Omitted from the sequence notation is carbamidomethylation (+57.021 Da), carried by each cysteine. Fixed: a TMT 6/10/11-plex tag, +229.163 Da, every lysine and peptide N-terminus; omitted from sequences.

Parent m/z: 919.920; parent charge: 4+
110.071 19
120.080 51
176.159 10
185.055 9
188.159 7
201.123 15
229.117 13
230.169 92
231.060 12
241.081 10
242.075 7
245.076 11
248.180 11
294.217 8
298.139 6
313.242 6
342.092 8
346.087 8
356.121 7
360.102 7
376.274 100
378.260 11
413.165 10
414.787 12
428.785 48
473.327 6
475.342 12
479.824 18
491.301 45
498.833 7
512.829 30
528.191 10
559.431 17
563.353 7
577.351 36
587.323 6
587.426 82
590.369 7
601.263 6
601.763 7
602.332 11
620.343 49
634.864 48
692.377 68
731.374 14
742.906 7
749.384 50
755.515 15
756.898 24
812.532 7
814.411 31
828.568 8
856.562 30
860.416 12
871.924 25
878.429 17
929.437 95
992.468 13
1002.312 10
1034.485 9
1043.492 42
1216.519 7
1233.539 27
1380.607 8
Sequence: KPATPAEDDEDDDIDLFGS[Phospho]DNEEEDK (99%)
Modified residues: phosphorylation on S19 | Bonds covered: 18 of 25 | Precursor neutral mass: 3675.651 Da
Fragment ions: 120.080 = imm F | 201.123 = internal-DI-CO | 229.117 = internal-DI | 230.169 = whole tag | 231.060 = internal-DD | 245.076 = internal-ED | 294.217 = b1++ | 298.139 = internal-PAE | 342.092 = internal-EDD-H2O | 346.087 = internal-DDD | 360.102 = internal-EDD | 376.274 = y1 | 378.260 = b3++ | 413.165 = internal-PAED | 428.785 = b4++ | 491.301 = y2 | 512.829 = b6++ | 528.191 = internal-PAEDD | 559.431 = a1 | 577.351 = b7++ | 587.426 = b1 | 602.332 = y3-H2O | 620.343 = y3 | 634.864 = b8++ | 692.377 = b9++ | 731.374 = y4-H2O | 749.384 = y4 | 755.515 = b3 | 756.898 = b10++ | 814.411 = b11++ | 828.568 = a4 | 856.562 = b4 | 860.416 = y5-H2O | 871.924 = b12++ | 878.429 = y5 | 929.437 = b13++ | 992.468 = y6 | 1034.485 = b15-H2O++ | 1043.492 = b15++ | 1233.539 = y9-H3PO4 | 1380.607 = y10-H3PO4

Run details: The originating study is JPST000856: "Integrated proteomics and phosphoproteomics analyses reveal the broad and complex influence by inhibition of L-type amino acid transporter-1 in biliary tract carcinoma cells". Sample organism: Homo sapiens. Sample details: strain: KKU-213; material: biliary tract cancer cells; extract: IMAC phosphopeptide enrichment. The peptides come from proteins digested with trypsin. Which instrument? Q Exactive.